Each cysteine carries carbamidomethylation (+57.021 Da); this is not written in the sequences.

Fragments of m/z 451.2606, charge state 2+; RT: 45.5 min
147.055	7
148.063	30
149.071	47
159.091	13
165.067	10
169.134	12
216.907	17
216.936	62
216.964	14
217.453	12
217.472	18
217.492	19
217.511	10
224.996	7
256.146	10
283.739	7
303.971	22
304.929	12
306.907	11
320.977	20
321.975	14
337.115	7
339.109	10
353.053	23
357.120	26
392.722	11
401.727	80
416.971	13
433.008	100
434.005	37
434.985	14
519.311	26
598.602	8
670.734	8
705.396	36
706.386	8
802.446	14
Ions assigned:
159.09 → imm(W)
169.13 → a2
392.72 → y7-H2O 2+
401.73 → y7 2+
519.31 → y5
705.40 → y6
802.45 → y7
Peptide call: VPWTVATK
Probability: 90%
Other candidates: none close
Calculated mass: 900.5069 Da | Precursor error: -0.3 ppm | Matched intensity: 24% | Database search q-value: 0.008 | Source protein: SRA stem-loop-interacting RNA-binding protein (slirp, X1WCD3) | Protein positions: 20-27 | Taxon: Danio rerio | Measured neutral mass: 900.507 Da | Residues the ladder does not order: T4-K8

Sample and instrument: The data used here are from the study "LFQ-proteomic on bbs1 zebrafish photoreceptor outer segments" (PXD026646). Organism(s): Danio rerio. Experimental condition: material: photoreceptor outer segments (retina); genotype: wild type sibling; time: adult, 5 months; extract: sucrose gradient enriched outer segments. For digestion, trypsin was used. Acquisition: HCD on Q Exactive HF.